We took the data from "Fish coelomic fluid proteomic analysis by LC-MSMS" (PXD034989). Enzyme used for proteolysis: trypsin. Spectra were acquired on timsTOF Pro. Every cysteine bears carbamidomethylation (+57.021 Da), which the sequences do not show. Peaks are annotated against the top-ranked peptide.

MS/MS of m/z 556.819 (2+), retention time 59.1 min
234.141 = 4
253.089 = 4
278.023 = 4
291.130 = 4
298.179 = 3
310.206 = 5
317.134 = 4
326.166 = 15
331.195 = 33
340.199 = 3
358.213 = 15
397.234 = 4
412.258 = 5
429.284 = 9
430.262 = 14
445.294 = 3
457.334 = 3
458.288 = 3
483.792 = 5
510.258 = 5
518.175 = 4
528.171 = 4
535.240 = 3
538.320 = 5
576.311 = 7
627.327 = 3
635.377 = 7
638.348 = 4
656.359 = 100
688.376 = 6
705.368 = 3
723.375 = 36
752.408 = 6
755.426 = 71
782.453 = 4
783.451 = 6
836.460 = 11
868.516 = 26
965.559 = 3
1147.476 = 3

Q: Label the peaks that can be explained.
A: 234.141 = y2 +SK; 331.195 = y3 +P; 430.262 = y4 +V; 656.359 = y6 +PE; 755.426 = y7 +V; 868.516 = y8 +I; 965.559 = y9 +P; 358.213 = b3 +FPI; 782.453 = b7; 412.258 = y4-H2O; 638.348 = y6-H2O; 340.199 = b3-H2O; 635.377 = int. PIVPEV

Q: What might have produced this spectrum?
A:
#1 FPIVPEVPSK (prob. 0.99)

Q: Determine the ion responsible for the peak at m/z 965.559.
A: m/z 965.559 is labelled y9, which refers to the last 9 residues (PIVPEVPSK), charge 1+.

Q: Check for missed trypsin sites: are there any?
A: Count: 0.

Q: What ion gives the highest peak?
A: m/z 656.359: y6, the last 6 residues (PEVPSK), charge 1+.

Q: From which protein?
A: Zona pellucida sperm-binding protein 3 (LOC109045301, A0A9Q9XBY8, Cyprinus carpio), residues 85 to 94 (not unique: other genes encoding it, 1).